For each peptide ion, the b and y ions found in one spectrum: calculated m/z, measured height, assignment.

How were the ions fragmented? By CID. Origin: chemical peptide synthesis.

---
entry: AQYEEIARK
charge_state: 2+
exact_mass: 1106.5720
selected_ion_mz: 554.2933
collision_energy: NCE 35
peakList:
  - {Mz: 200.1030, y: 26, ann: "b2"}
  - {Mz: 244.1712, y: 1, ann: "y4²⁺"}
  - {Mz: 303.2139, y: 8, ann: "y2"}
  - {Mz: 308.6925, y: 1, ann: "y5²⁺"}
  - {Mz: 363.1663, y: 10, ann: "b3"}
  - {Mz: 373.2138, y: 1, ann: "y6²⁺"}
  - {Mz: 374.2510, y: 17, ann: "y3"}
  - {Mz: 454.7455, y: 64, ann: "y7²⁺"}
  - {Mz: 481.2405, y: 4, ann: "b8²⁺"}
  - {Mz: 487.3351, y: 24, ann: "y4"}
  - {Mz: 492.2089, y: 5, ann: "b4"}
  - {Mz: 518.7747, y: 9, ann: "y8²⁺"}
  - {Mz: 616.3777, y: 41, ann: "y5"}
  - {Mz: 621.2515, y: 4, ann: "b5"}
  - {Mz: 734.3356, y: 2, ann: "b6"}
  - {Mz: 745.4203, y: 46, ann: "y6"}
  - {Mz: 805.3727, y: 1, ann: "b7"}
  - {Mz: 908.4836, y: 100, ann: "y7"}
  - {Mz: 961.4738, y: 14, ann: "b8"}
  - {Mz: 1036.5422, y: 1, ann: "y8"}

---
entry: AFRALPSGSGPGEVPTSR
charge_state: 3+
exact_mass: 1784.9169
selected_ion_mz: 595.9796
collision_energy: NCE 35
peakList:
  - {Mz: 175.1190, y: 1, ann: "y1"}
  - {Mz: 219.1128, y: 1, ann: "b2"}
  - {Mz: 230.6293, y: 5, ann: "y4²⁺"}
  - {Mz: 262.1510, y: 1, ann: "y2"}
  - {Mz: 280.1635, y: 1, ann: "y5²⁺"}
  - {Mz: 280.1712, y: 1, ann: "b5²⁺"}
  - {Mz: 328.6976, y: 1, ann: "b6²⁺"}
  - {Mz: 344.6848, y: 1, ann: "y6²⁺"}
  - {Mz: 363.1987, y: 1, ann: "y3"}
  - {Mz: 372.2136, y: 1, ann: "b7²⁺"}
  - {Mz: 373.1956, y: 1, ann: "y7²⁺"}
  - {Mz: 375.2139, y: 1, ann: "b3"}
  - {Mz: 400.7243, y: 1, ann: "b8²⁺"}
  - {Mz: 421.7220, y: 74, ann: "y8²⁺"}
  - {Mz: 444.2403, y: 5, ann: "b9²⁺"}
  - {Mz: 446.2510, y: 1, ann: "b4"}
  - {Mz: 450.2327, y: 23, ann: "y9²⁺"}
  - {Mz: 460.2514, y: 65, ann: "y4"}
  - {Mz: 472.7511, y: 23, ann: "b10²⁺"}
  - {Mz: 493.7487, y: 5, ann: "y10²⁺"}
  - {Mz: 521.2775, y: 5, ann: "b11²⁺"}
  - {Mz: 522.2595, y: 6, ann: "y11²⁺"}
  - {Mz: 549.7881, y: 13, ann: "b12²⁺"}
  - {Mz: 559.3198, y: 52, ann: "y5"}
  - {Mz: 559.3351, y: 52, ann: "b5"}
  - {Mz: 565.7755, y: 1, ann: "y12²⁺"}
  - {Mz: 614.3018, y: 64, ann: "y13²⁺"}
  - {Mz: 614.3094, y: 64, ann: "b13²⁺"}
  - {Mz: 656.3879, y: 1, ann: "b6"}
  - {Mz: 663.8437, y: 100, ann: "b14²⁺"}
  - {Mz: 670.8439, y: 2, ann: "y14²⁺"}
  - {Mz: 688.3624, y: 10, ann: "y6"}
  - {Mz: 706.3624, y: 1, ann: "y15²⁺"}
  - {Mz: 712.3701, y: 2, ann: "b15²⁺"}
  - {Mz: 743.4199, y: 3, ann: "b7"}
  - {Mz: 745.3839, y: 8, ann: "y7"}
  - {Mz: 762.8939, y: 2, ann: "b16²⁺"}
  - {Mz: 784.4130, y: 1, ann: "y16²⁺"}
  - {Mz: 800.4413, y: 3, ann: "b8"}
  - {Mz: 842.4366, y: 23, ann: "y8"}
  - {Mz: 857.9472, y: 1, ann: "y17²⁺"}
  - {Mz: 887.4734, y: 11, ann: "b9"}
  - {Mz: 899.4581, y: 3, ann: "y9"}
  - {Mz: 944.4948, y: 30, ann: "b10"}
  - {Mz: 986.4902, y: 1, ann: "y10"}
  - {Mz: 1041.5476, y: 1, ann: "b11"}
  - {Mz: 1043.5116, y: 1, ann: "y11"}
  - {Mz: 1098.5691, y: 1, ann: "b12"}
  - {Mz: 1227.5964, y: 1, ann: "y13"}
  - {Mz: 1227.6117, y: 1, ann: "b13"}
  - {Mz: 1326.6801, y: 1, ann: "b14"}

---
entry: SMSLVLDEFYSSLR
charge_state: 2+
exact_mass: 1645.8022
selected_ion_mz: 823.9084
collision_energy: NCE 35
peakList:
  - {Mz: 288.2030, y: 12, ann: "y2"}
  - {Mz: 306.1118, y: 3, ann: "b3"}
  - {Mz: 375.2350, y: 19, ann: "y3"}
  - {Mz: 419.1959, y: 5, ann: "b4"}
  - {Mz: 451.2243, y: 1, ann: "y7²⁺"}
  - {Mz: 462.2671, y: 44, ann: "y4"}
  - {Mz: 508.7378, y: 1, ann: "y8²⁺"}
  - {Mz: 518.2643, y: 16, ann: "b5"}
  - {Mz: 565.2798, y: 1, ann: "y9²⁺"}
  - {Mz: 614.8140, y: 5, ann: "y10²⁺"}
  - {Mz: 625.3304, y: 39, ann: "y5"}
  - {Mz: 631.3484, y: 13, ann: "b6"}
  - {Mz: 671.3561, y: 3, ann: "y11²⁺"}
  - {Mz: 714.8721, y: 10, ann: "y12²⁺"}
  - {Mz: 746.3753, y: 8, ann: "b7"}
  - {Mz: 772.3988, y: 29, ann: "y6"}
  - {Mz: 780.3923, y: 2, ann: "y13²⁺"}
  - {Mz: 875.4179, y: 7, ann: "b8"}
  - {Mz: 901.4414, y: 23, ann: "y7"}
  - {Mz: 1016.4683, y: 74, ann: "y8"}
  - {Mz: 1022.4863, y: 14, ann: "b9"}
  - {Mz: 1129.5524, y: 100, ann: "y9"}
  - {Mz: 1185.5497, y: 18, ann: "b10"}
  - {Mz: 1228.6208, y: 29, ann: "y10"}
  - {Mz: 1272.5817, y: 12, ann: "b11"}
  - {Mz: 1341.7048, y: 5, ann: "y11"}
  - {Mz: 1359.6136, y: 2, ann: "b12"}
  - {Mz: 1428.7369, y: 5, ann: "y12"}
  - {Mz: 1472.6978, y: 2, ann: "b13"}

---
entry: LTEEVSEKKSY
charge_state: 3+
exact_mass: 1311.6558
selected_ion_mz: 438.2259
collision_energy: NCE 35
peakList:
  - {Mz: 182.0812, y: 1, ann: "y1"}
  - {Mz: 199.1077, y: 1, ann: "y3²⁺"}
  - {Mz: 215.1390, y: 9, ann: "b2"}
  - {Mz: 263.1552, y: 1, ann: "y4²⁺"}
  - {Mz: 269.1132, y: 1, ann: "y2"}
  - {Mz: 327.6765, y: 1, ann: "y5²⁺"}
  - {Mz: 344.1816, y: 1, ann: "b3"}
  - {Mz: 371.1925, y: 1, ann: "y6²⁺"}
  - {Mz: 397.2082, y: 1, ann: "y3"}
  - {Mz: 420.7267, y: 6, ann: "y7²⁺"}
  - {Mz: 473.2242, y: 1, ann: "b4"}
  - {Mz: 485.2480, y: 4, ann: "y8²⁺"}
  - {Mz: 522.7822, y: 1, ann: "b9²⁺"}
  - {Mz: 525.3031, y: 1, ann: "y4"}
  - {Mz: 549.7693, y: 100, ann: "y9²⁺"}
  - {Mz: 566.2982, y: 1, ann: "b10²⁺"}
  - {Mz: 572.2926, y: 1, ann: "b5"}
  - {Mz: 600.2932, y: 46, ann: "y10²⁺"}
  - {Mz: 654.3457, y: 1, ann: "y5"}
  - {Mz: 659.3246, y: 1, ann: "b6"}
  - {Mz: 741.3777, y: 1, ann: "y6"}
  - {Mz: 788.3672, y: 1, ann: "b7"}
  - {Mz: 840.4462, y: 1, ann: "y7"}
  - {Mz: 916.4622, y: 1, ann: "b8"}
  - {Mz: 969.4888, y: 1, ann: "y8"}

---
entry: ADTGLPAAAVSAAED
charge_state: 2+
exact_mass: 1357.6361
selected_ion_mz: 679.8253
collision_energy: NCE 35
peakList:
  - {Mz: 263.0874, y: 4, ann: "y2"}
  - {Mz: 288.1190, y: 1, ann: "b3"}
  - {Mz: 334.1245, y: 4, ann: "y3"}
  - {Mz: 345.1405, y: 1, ann: "b4"}
  - {Mz: 405.1616, y: 4, ann: "y4"}
  - {Mz: 458.2245, y: 57, ann: "b5"}
  - {Mz: 492.1936, y: 25, ann: "y5"}
  - {Mz: 555.2773, y: 16, ann: "b6"}
  - {Mz: 591.2620, y: 28, ann: "y6"}
  - {Mz: 626.3144, y: 11, ann: "b7"}
  - {Mz: 662.2991, y: 50, ann: "y7"}
  - {Mz: 697.3515, y: 26, ann: "b8"}
  - {Mz: 733.3363, y: 8, ann: "y8"}
  - {Mz: 768.3887, y: 36, ann: "b9"}
  - {Mz: 804.3734, y: 2, ann: "y9"}
  - {Mz: 867.4570, y: 39, ann: "b10"}
  - {Mz: 901.4261, y: 100, ann: "y10"}
  - {Mz: 954.4891, y: 8, ann: "b11"}
  - {Mz: 1014.5102, y: 2, ann: "y11"}
  - {Mz: 1025.5262, y: 7, ann: "b12"}
  - {Mz: 1071.5317, y: 1, ann: "y12"}
  - {Mz: 1096.5634, y: 10, ann: "b13"}
  - {Mz: 1172.5793, y: 1, ann: "y13"}
  - {Mz: 1225.6060, y: 2, ann: "b14"}

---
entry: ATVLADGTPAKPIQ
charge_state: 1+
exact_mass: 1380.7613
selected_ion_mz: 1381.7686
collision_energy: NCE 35
peakList:
  - {Mz: 385.2445, y: 1, ann: "b4"}
  - {Mz: 456.2816, y: 2, ann: "b5"}
  - {Mz: 485.3082, y: 14, ann: "y4"}
  - {Mz: 556.3453, y: 1, ann: "y5"}
  - {Mz: 571.3086, y: 3, ann: "b6"}
  - {Mz: 628.3301, y: 2, ann: "b7"}
  - {Mz: 653.3981, y: 95, ann: "y6"}
  - {Mz: 729.3777, y: 22, ann: "b8"}
  - {Mz: 754.4457, y: 10, ann: "y7"}
  - {Mz: 811.4672, y: 100, ann: "y8"}
  - {Mz: 826.4305, y: 1, ann: "b9"}
  - {Mz: 897.4677, y: 11, ann: "b10"}
  - {Mz: 926.4942, y: 14, ann: "y9"}
  - {Mz: 997.5313, y: 13, ann: "y10"}
  - {Mz: 1025.5626, y: 13, ann: "b11"}
  - {Mz: 1110.6154, y: 11, ann: "y11"}
  - {Mz: 1122.6154, y: 10, ann: "b12"}
  - {Mz: 1209.6837, y: 8, ann: "y12"}
  - {Mz: 1235.6995, y: 47, ann: "b13"}
  - {Mz: 1310.7314, y: 2, ann: "y13"}

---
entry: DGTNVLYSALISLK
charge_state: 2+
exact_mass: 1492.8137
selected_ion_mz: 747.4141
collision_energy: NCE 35
peakList:
  - {Mz: 260.1969, y: 2, ann: "y2"}
  - {Mz: 274.1034, y: 2, ann: "b3"}
  - {Mz: 347.2289, y: 25, ann: "y3"}
  - {Mz: 366.2367, y: 1, ann: "y7²⁺"}
  - {Mz: 388.1463, y: 3, ann: "b4"}
  - {Mz: 460.3130, y: 14, ann: "y4"}
  - {Mz: 487.2147, y: 31, ann: "b5"}
  - {Mz: 504.3104, y: 1, ann: "y9²⁺"}
  - {Mz: 573.3970, y: 10, ann: "y5"}
  - {Mz: 600.2988, y: 19, ann: "b6"}
  - {Mz: 644.4341, y: 13, ann: "y6"}
  - {Mz: 661.3900, y: 2, ann: "y12²⁺"}
  - {Mz: 731.4662, y: 36, ann: "y7"}
  - {Mz: 763.3621, y: 7, ann: "b7"}
  - {Mz: 850.3941, y: 5, ann: "b8"}
  - {Mz: 894.5295, y: 72, ann: "y8"}
  - {Mz: 921.4312, y: 4, ann: "b9"}
  - {Mz: 1007.6136, y: 100, ann: "y9"}
  - {Mz: 1034.5153, y: 11, ann: "b10"}
  - {Mz: 1106.6820, y: 11, ann: "y10"}
  - {Mz: 1147.5994, y: 22, ann: "b11"}
  - {Mz: 1220.7249, y: 5, ann: "y11"}
  - {Mz: 1234.6313, y: 3, ann: "b12"}
  - {Mz: 1321.7726, y: 1, ann: "y12"}
  - {Mz: 1347.7155, y: 1, ann: "b13"}

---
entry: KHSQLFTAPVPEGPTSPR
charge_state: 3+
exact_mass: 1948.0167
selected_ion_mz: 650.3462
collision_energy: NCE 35
peakList:
  - {Mz: 230.6293, y: 1, ann: "y4²⁺"}
  - {Mz: 241.1295, y: 1, ann: "b4²⁺"}
  - {Mz: 266.1612, y: 1, ann: "b2"}
  - {Mz: 272.1717, y: 2, ann: "y2"}
  - {Mz: 279.1557, y: 1, ann: "y5²⁺"}
  - {Mz: 353.1932, y: 1, ann: "b3"}
  - {Mz: 359.2037, y: 2, ann: "y3"}
  - {Mz: 371.2057, y: 1, ann: "b6²⁺"}
  - {Mz: 372.1878, y: 2, ann: "y7²⁺"}
  - {Mz: 420.7141, y: 74, ann: "y8²⁺"}
  - {Mz: 421.7296, y: 47, ann: "b7²⁺"}
  - {Mz: 457.2481, y: 14, ann: "b8²⁺"}
  - {Mz: 460.2514, y: 1, ann: "y4"}
  - {Mz: 470.2484, y: 1, ann: "y9²⁺"}
  - {Mz: 481.2518, y: 1, ann: "b4"}
  - {Mz: 505.7745, y: 15, ann: "b9²⁺"}
  - {Mz: 518.7747, y: 28, ann: "y10²⁺"}
  - {Mz: 554.2933, y: 5, ann: "y11²⁺"}
  - {Mz: 555.3087, y: 100, ann: "b10²⁺"}
  - {Mz: 557.3042, y: 14, ann: "y5"}
  - {Mz: 594.3358, y: 5, ann: "b5"}
  - {Mz: 603.8351, y: 6, ann: "b11²⁺"}
  - {Mz: 604.8171, y: 5, ann: "y12²⁺"}
  - {Mz: 614.3256, y: 21, ann: "y6"}
  - {Mz: 668.3564, y: 8, ann: "b12²⁺"}
  - {Mz: 678.3513, y: 2, ann: "y13²⁺"}
  - {Mz: 696.8671, y: 11, ann: "b13²⁺"}
  - {Mz: 741.4042, y: 2, ann: "b6"}
  - {Mz: 743.3682, y: 6, ann: "y7"}
  - {Mz: 745.3936, y: 3, ann: "b14²⁺"}
  - {Mz: 795.9174, y: 2, ann: "b15²⁺"}
  - {Mz: 798.9227, y: 1, ann: "y15²⁺"}
  - {Mz: 839.4334, y: 3, ann: "b16²⁺"}
  - {Mz: 840.4210, y: 87, ann: "y8"}
  - {Mz: 842.4387, y: 14, ann: "y16²⁺"}
  - {Mz: 842.4519, y: 14, ann: "b7"}
  - {Mz: 910.9681, y: 1, ann: "y17²⁺"}
  - {Mz: 913.4890, y: 23, ann: "b8"}
  - {Mz: 939.4894, y: 3, ann: "y9"}
  - {Mz: 1036.5422, y: 13, ann: "y10"}
  - {Mz: 1107.5793, y: 1, ann: "y11"}
  - {Mz: 1109.6102, y: 41, ann: "b10"}
  - {Mz: 1208.6270, y: 1, ann: "y12"}
  - {Mz: 1335.7056, y: 1, ann: "b12"}
  - {Mz: 1392.7271, y: 1, ann: "b13"}

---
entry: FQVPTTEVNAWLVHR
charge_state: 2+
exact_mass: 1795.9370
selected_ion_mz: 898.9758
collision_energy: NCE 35
peakList:
  - {Mz: 276.1343, y: 7, ann: "b2"}
  - {Mz: 312.1779, y: 4, ann: "y2"}
  - {Mz: 375.2027, y: 6, ann: "b3"}
  - {Mz: 411.2463, y: 6, ann: "y3"}
  - {Mz: 472.2554, y: 1, ann: "b4"}
  - {Mz: 524.3303, y: 8, ann: "y4"}
  - {Mz: 562.3040, y: 1, ann: "y9²⁺"}
  - {Mz: 573.3031, y: 1, ann: "b5"}
  - {Mz: 612.8278, y: 2, ann: "y10²⁺"}
  - {Mz: 663.3517, y: 1, ann: "y11²⁺"}
  - {Mz: 674.3508, y: 1, ann: "b6"}
  - {Mz: 710.4097, y: 7, ann: "y5"}
  - {Mz: 711.8781, y: 100, ann: "y12²⁺"}
  - {Mz: 761.4122, y: 37, ann: "y13²⁺"}
  - {Mz: 781.4468, y: 4, ann: "y6"}
  - {Mz: 803.3934, y: 3, ann: "b7"}
  - {Mz: 811.9199, y: 1, ann: "b14²⁺"}
  - {Mz: 825.4415, y: 1, ann: "y14²⁺"}
  - {Mz: 895.4897, y: 1, ann: "y7"}
  - {Mz: 902.4618, y: 1, ann: "b8"}
  - {Mz: 994.5581, y: 10, ann: "y8"}
  - {Mz: 1016.5048, y: 1, ann: "b9"}
  - {Mz: 1087.5419, y: 3, ann: "b10"}
  - {Mz: 1123.6007, y: 6, ann: "y9"}
  - {Mz: 1224.6484, y: 4, ann: "y10"}
  - {Mz: 1273.6212, y: 3, ann: "b11"}
  - {Mz: 1325.6960, y: 2, ann: "y11"}
  - {Mz: 1386.7052, y: 2, ann: "b12"}
  - {Mz: 1422.7488, y: 43, ann: "y12"}
  - {Mz: 1485.7737, y: 3, ann: "b13"}
  - {Mz: 1521.8173, y: 4, ann: "y13"}
  - {Mz: 1622.8325, y: 2, ann: "b14"}

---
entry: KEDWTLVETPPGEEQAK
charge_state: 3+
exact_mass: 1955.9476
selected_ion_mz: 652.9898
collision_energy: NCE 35
peakList:
  - {Mz: 187.0895, y: 1, ann: "b3²⁺"}
  - {Mz: 218.1499, y: 1, ann: "y2"}
  - {Mz: 258.1448, y: 1, ann: "b2"}
  - {Mz: 302.6505, y: 1, ann: "y5²⁺"}
  - {Mz: 331.1612, y: 1, ann: "y6²⁺"}
  - {Mz: 346.2085, y: 1, ann: "y3"}
  - {Mz: 373.1718, y: 1, ann: "b3"}
  - {Mz: 379.6876, y: 2, ann: "y7²⁺"}
  - {Mz: 387.1951, y: 1, ann: "b6²⁺"}
  - {Mz: 428.2140, y: 100, ann: "y8²⁺"}
  - {Mz: 436.7292, y: 2, ann: "b7²⁺"}
  - {Mz: 475.2511, y: 2, ann: "y4"}
  - {Mz: 478.7378, y: 13, ann: "y9²⁺"}
  - {Mz: 501.2505, y: 9, ann: "b8²⁺"}
  - {Mz: 543.2591, y: 9, ann: "y10²⁺"}
  - {Mz: 551.7744, y: 58, ann: "b9²⁺"}
  - {Mz: 559.2511, y: 2, ann: "b4"}
  - {Mz: 592.7933, y: 6, ann: "y11²⁺"}
  - {Mz: 600.3008, y: 11, ann: "b10²⁺"}
  - {Mz: 604.2937, y: 1, ann: "y5"}
  - {Mz: 648.8271, y: 1, ann: "b11²⁺"}
  - {Mz: 649.3353, y: 1, ann: "y12²⁺"}
  - {Mz: 660.2988, y: 2, ann: "b5"}
  - {Mz: 661.3151, y: 2, ann: "y6"}
  - {Mz: 677.3379, y: 1, ann: "b12²⁺"}
  - {Mz: 758.3679, y: 25, ann: "y7"}
  - {Mz: 773.3828, y: 9, ann: "b6"}
  - {Mz: 792.8989, y: 2, ann: "y14²⁺"}
  - {Mz: 806.3805, y: 3, ann: "b14²⁺"}
  - {Mz: 850.4123, y: 1, ann: "y15²⁺"}
  - {Mz: 855.4207, y: 56, ann: "y8"}
  - {Mz: 870.4098, y: 4, ann: "b15²⁺"}
  - {Mz: 872.4512, y: 14, ann: "b7"}
  - {Mz: 905.9283, y: 4, ann: "b16²⁺"}
  - {Mz: 914.9336, y: 2, ann: "y16²⁺"}
  - {Mz: 956.4683, y: 8, ann: "y9"}
  - {Mz: 1001.4938, y: 9, ann: "b8"}
  - {Mz: 1085.5110, y: 3, ann: "y10"}
  - {Mz: 1102.5415, y: 31, ann: "b9"}
  - {Mz: 1482.7111, y: 1, ann: "b13"}